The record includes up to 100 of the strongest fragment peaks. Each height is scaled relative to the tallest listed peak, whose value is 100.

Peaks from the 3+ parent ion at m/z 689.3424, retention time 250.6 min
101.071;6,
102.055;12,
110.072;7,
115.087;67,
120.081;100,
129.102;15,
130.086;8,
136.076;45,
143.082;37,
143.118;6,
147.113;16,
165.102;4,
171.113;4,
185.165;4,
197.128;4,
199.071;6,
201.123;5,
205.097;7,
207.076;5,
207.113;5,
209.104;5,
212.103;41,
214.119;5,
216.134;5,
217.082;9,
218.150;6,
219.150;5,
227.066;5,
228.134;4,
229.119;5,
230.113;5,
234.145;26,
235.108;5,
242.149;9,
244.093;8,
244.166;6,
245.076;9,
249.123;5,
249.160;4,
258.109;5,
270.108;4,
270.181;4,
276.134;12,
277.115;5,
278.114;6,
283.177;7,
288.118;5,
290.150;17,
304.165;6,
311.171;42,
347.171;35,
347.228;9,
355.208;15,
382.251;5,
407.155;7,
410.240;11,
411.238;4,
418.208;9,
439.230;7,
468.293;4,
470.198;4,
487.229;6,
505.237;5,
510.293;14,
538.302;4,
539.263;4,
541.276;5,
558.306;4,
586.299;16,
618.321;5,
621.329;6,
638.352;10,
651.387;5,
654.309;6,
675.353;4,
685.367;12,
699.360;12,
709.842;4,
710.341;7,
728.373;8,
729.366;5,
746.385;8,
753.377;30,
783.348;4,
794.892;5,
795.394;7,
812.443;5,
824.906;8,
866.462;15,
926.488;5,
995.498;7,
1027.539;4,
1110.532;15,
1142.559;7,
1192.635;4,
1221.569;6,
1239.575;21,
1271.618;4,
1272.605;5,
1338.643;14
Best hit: [+43.0058]-VFGAPNVVEDEIDQYLSK (99%)
Elemental formula: C92H140N22O32
Theoretical neutral mass: 2065.0004 Da
Error: +2.4 ppm
Protein match: Nuclear protein localization protein 4 homolog (NPLOC4, Q8TAT6)
Organism: Homo sapiens
Precursor neutral mass: 2065.005 Da
Order not fixed by the main ion series: P5-V7
Assignments:
| m/z | ion |
|---|---|
| 147.113 | y1 |
| 234.145 | y2 |
| 347.228 | y3 |
| 510.293 | y4 |
| 638.352 | y5 |
| 753.377 | y6 |
| 866.462 | y7 |
| 995.498 | y8 |
| 1110.532 | y9 |
| 1239.575 | y10 |
| 1338.643 | y11 |
| 824.906 | y14++ |
| 143.082 | b1 |
| 290.150 | b2 |
| 347.171 | b3 |
| 418.208 | b4 |
| 728.373 | b7 |
| 129.102 | y1-H2O |
| 130.086 | y1-NH3 |
| 216.134 | y2-H2O |
| 621.329 | y5-NH3 |
| 1221.569 | y10-H2O |
| 115.087 | a1 |
| 201.123 | internal LS |
| 205.097 | internal FG |
| 212.103 | internal PN |
| 214.119 | internal NV |
| 217.082 | internal ED-CO |
| 227.066 | internal ED-H2O |
| 229.119 | internal VE |
| 244.093 | internal DQ |
| 245.076 | internal ED |
| 276.134 | internal FGA |
| 311.171 | internal PNV |
| 407.155 | internal DQY |
| 410.240 | internal PNVV |
| 654.309 | internal PNVVED |
| 101.071 | imm(Q) |
| 102.055 | imm(E) |
| 120.081 | imm(F) |
| 136.076 | imm(Y) |

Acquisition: The sample derives from Homo sapiens. Sample conditions: material: cell line; strain: KURAMOCHI. enzyme=trypsin. Fragmented by HCD.